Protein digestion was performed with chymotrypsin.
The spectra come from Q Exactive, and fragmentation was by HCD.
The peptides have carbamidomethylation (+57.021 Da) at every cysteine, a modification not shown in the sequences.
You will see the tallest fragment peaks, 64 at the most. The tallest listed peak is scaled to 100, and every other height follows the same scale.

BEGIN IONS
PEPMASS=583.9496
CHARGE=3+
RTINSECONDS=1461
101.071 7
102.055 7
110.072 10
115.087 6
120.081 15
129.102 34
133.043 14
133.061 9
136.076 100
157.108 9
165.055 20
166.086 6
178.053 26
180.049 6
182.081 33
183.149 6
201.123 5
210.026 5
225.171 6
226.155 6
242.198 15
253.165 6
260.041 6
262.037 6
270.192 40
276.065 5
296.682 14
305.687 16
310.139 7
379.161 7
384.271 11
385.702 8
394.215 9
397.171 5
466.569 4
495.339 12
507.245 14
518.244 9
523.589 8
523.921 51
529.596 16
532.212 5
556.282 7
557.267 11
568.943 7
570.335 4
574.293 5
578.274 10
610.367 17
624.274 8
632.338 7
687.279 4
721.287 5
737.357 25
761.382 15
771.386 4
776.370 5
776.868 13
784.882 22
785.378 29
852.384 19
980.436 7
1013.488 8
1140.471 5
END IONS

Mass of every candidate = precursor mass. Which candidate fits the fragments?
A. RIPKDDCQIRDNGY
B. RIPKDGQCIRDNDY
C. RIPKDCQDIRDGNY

RIPKDCQDIRDGNY, choice C. Matches among the b and y ions: 11 for A, 7 for B and 14 for C.

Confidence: 0.99
Annotation:
m/z 101.071: immonium Q
m/z 133.043: immonium C(cam)
m/z 136.076: immonium Y
m/z 182.081: y1
m/z 226.155: internal PK
m/z 242.198: a2
m/z 253.165: b2-NH3
m/z 270.192: b2
m/z 276.065: internal DC
m/z 296.682: b5-H2O 2+
m/z 305.687: b5 2+
m/z 385.702: b6 2+
m/z 495.339: b4
m/z 507.245: b8 2+
m/z 578.274: p-NH3 3+
m/z 610.367: b5
m/z 624.274: y5
m/z 737.357: y6
m/z 776.370: b13-NH3 2+
m/z 784.882: b13 2+
m/z 785.378: b13 2+ 13C
m/z 852.384: y7
m/z 980.436: y8
m/z 1013.488: b8
m/z 1140.471: y9